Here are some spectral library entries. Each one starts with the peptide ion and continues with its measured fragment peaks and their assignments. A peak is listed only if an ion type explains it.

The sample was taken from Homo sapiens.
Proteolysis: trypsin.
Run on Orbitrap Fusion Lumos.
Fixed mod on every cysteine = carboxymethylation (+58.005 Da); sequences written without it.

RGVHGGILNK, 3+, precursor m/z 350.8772
mass_to_charge 282.653 i 100 assignment b6++
mass_to_charge 110.071 i 76 assignment imm(H)
mass_to_charge 129.102 i 65 assignment y1-H2O
mass_to_charge 313.197 i 55 assignment b3
mass_to_charge 564.298 i 47 assignment b6
mass_to_charge 285.203 i 39 assignment a3
mass_to_charge 254.143 i 31 assignment b5++
mass_to_charge 225.632 i 31 assignment b4++
mass_to_charge 339.196 i 27 assignment b7++
mass_to_charge 677.386 i 26 assignment b7
mass_to_charge 649.387 i 26 assignment a7
mass_to_charge 130.086 i 25 assignment y1-NH3
mass_to_charge 147.113 i 21 assignment y1
mass_to_charge 261.155 i 16 assignment y2
mass_to_charge 228.134 i 12 assignment int(LN)
mass_to_charge 450.254 i 11 assignment b4
mass_to_charge 112.086 i 9 assignment imm(R-NH3)
mass_to_charge 374.239 i 8 assignment y3
mass_to_charge 601.366 i 8 assignment y6
mass_to_charge 244.129 i 7 assignment y2-NH3
mass_to_charge 143.117 i 5 assignment int(GI-CO)
mass_to_charge 200.139 i 5 assignment int(LN-CO)
mass_to_charge 507.276 i 4 assignment b5
mass_to_charge 536.301 i 4 assignment a6
mass_to_charge 547.275 i 4 assignment b6-NH3
mass_to_charge 762.473 i 4 assignment a8
mass_to_charge 244.163 i 4 assignment y4++
mass_to_charge 422.261 i 4 assignment a4
mass_to_charge 790.466 i 4 assignment b8
mass_to_charge 209.138 i 4 assignment int(VH-CO)
mass_to_charge 214.129 i 3 assignment b2
mass_to_charge 237.134 i 3 assignment int(VH)
mass_to_charge 195.087 i 3 assignment int(HG)
mass_to_charge 357.212 i 3 assignment y3-NH3
mass_to_charge 341.220 i 3 assignment int(ILN)
mass_to_charge 197.103 i 2 assignment b2-NH3
mass_to_charge 171.113 i 2 assignment int(GI)
mass_to_charge 157.096 i 2 assignment int(GV)
Reliability: 99%

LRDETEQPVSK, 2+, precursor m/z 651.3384
mass_to_charge 872.409 i 100 assignment b7
mass_to_charge 234.144 i 56 assignment y2
mass_to_charge 1068.529 i 42 assignment b9
mass_to_charge 430.265 i 36 assignment y4
mass_to_charge 744.349 i 23 assignment b6
mass_to_charge 1040.529 i 19 assignment a9
mass_to_charge 436.709 i 18 assignment b7++
mass_to_charge 147.113 i 13 assignment y1
mass_to_charge 1155.567 i 13 assignment b10
mass_to_charge 216.134 i 13 assignment y2-H2O
mass_to_charge 129.102 i 12 assignment y1-H2O
mass_to_charge 485.235 i 12 assignment b8++
mass_to_charge 169.133 i 12 assignment int(PV-CO)
mass_to_charge 642.339 i 12 assignment precursor-H2O++
mass_to_charge 284.158 i 10 assignment int(PVS)
mass_to_charge 844.409 i 6 assignment a7
mass_to_charge 1032.480 i 6 assignment y9
mass_to_charge 253.164 i 5 assignment b2-NH3
mass_to_charge 427.704 i 5 assignment b7-H2O++
mass_to_charge 788.411 i 4 assignment y7
mass_to_charge 270.193 i 4 assignment b2
mass_to_charge 541.302 i 4 assignment y5-NH3
mass_to_charge 615.307 i 4 assignment b5
mass_to_charge 917.454 i 4 assignment y8
mass_to_charge 197.129 i 4 assignment int(PV)
mass_to_charge 514.255 i 4 assignment b4
mass_to_charge 558.326 i 4 assignment y5
mass_to_charge 385.218 i 4 assignment b3
mass_to_charge 578.286 i 4 assignment b10++
mass_to_charge 1137.546 i 4 assignment b10-H2O
mass_to_charge 372.678 i 3 assignment b6++
mass_to_charge 130.086 i 3 assignment y1-NH3
mass_to_charge 716.352 i 3 assignment a6
mass_to_charge 855.384 i 3 assignment b7-NH3
mass_to_charge 1127.573 i 3 assignment a10
mass_to_charge 333.215 i 2 assignment y3
mass_to_charge 101.071 i 2 assignment imm(Q)
mass_to_charge 412.253 i 2 assignment y4-H2O
mass_to_charge 325.187 i 2 assignment int(QPV)
mass_to_charge 101.107 i 2 assignment imm(K)
Reliability: 99%

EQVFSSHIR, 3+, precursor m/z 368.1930
mass_to_charge 120.081 i 100 assignment imm(F)
mass_to_charge 599.325 i 79 assignment y5
mass_to_charge 512.294 i 38 assignment y4
mass_to_charge 175.119 i 38 assignment y1
mass_to_charge 300.167 i 33 assignment y5++
mass_to_charge 288.203 i 32 assignment y2
mass_to_charge 240.097 i 29 assignment b2-H2O
mass_to_charge 373.699 i 26 assignment y6++
mass_to_charge 213.134 i 24 assignment y3++
mass_to_charge 746.390 i 24 assignment y6
mass_to_charge 219.149 i 22 assignment int(VF-CO)
mass_to_charge 425.262 i 19 assignment y3
mass_to_charge 256.651 i 18 assignment y4++
mass_to_charge 110.071 i 18 assignment imm(H)
mass_to_charge 207.112 i 13 assignment int(FS-CO)
mass_to_charge 102.054 i 9 assignment a1
mass_to_charge 291.160 i 7 assignment y5-H2O++
mass_to_charge 320.170 i 7 assignment int(SHI-H2O)
mass_to_charge 581.320 i 6 assignment y5-H2O
mass_to_charge 364.694 i 5 assignment y6-H2O++
mass_to_charge 312.130 i 5 assignment int(SSH)
mass_to_charge 235.107 i 5 assignment int(FS)
mass_to_charge 338.183 i 5 assignment int(SHI)
mass_to_charge 158.091 i 4 assignment y1-NH3
mass_to_charge 247.144 i 4 assignment int(VF)
mass_to_charge 478.752 i 4 assignment y8-NH3++
mass_to_charge 258.108 i 4 assignment b2
mass_to_charge 271.176 i 3 assignment y2-NH3
mass_to_charge 339.165 i 3 assignment b3-H2O
mass_to_charge 225.098 i 3 assignment int(SH)
mass_to_charge 459.198 i 3 assignment int(FSSH)
mass_to_charge 217.096 i 3 assignment int(FS-H2O)
mass_to_charge 112.087 i 2 assignment imm(R-NH3)
mass_to_charge 197.103 i 2 assignment int(SH-CO)
mass_to_charge 101.070 i 2 assignment imm(Q)
Reliability: 99%

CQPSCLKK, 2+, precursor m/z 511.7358
mass_to_charge 733.390 i 100 assignment y6
mass_to_charge 290.080 i 24 assignment b2
mass_to_charge 134.027 i 13 assignment a1
mass_to_charge 272.069 i 12 assignment b2-H2O
mass_to_charge 367.198 i 11 assignment y6++
mass_to_charge 587.285 i 7 assignment int(PSCLK)
mass_to_charge 273.052 i 6 assignment b2-NH3
mass_to_charge 502.730 i 5 assignment precursor-H2O++
mass_to_charge 459.190 i 5 assignment int(PSCL)
mass_to_charge 129.102 i 5 assignment y1-H2O
mass_to_charge 715.379 i 4 assignment y6-H2O
mass_to_charge 636.336 i 4 assignment y5
mass_to_charge 346.106 i 4 assignment int(PSC)
mass_to_charge 422.714 i 4 assignment y7-NH3++
mass_to_charge 147.113 i 3 assignment y1
mass_to_charge 275.208 i 3 assignment y2
mass_to_charge 262.084 i 2 assignment a2
mass_to_charge 549.305 i 2 assignment y4
mass_to_charge 422.222 i 2 assignment y7-H2O++
mass_to_charge 328.096 i 1 assignment int(PSC-H2O)
mass_to_charge 130.086 i 1 assignment y1-NH3
mass_to_charge 388.293 i 1 assignment y3
Reliability: 99%